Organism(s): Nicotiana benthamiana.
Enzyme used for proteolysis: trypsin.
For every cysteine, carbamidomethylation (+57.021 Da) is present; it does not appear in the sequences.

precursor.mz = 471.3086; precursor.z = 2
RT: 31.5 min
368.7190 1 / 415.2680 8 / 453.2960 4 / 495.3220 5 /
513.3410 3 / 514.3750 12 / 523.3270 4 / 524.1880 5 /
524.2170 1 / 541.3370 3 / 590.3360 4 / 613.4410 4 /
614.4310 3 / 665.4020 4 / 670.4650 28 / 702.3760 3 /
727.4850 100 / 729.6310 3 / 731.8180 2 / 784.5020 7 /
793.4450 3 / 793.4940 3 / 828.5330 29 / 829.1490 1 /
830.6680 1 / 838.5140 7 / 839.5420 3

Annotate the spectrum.
a6 513.3410; y4 514.3750; b6-18 523.3270; b6 541.3370; y5 613.4410; y6 670.4650; y7 727.4850; y8 828.5330

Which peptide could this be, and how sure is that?
LTGGVLLLR
Estimated confidence: confident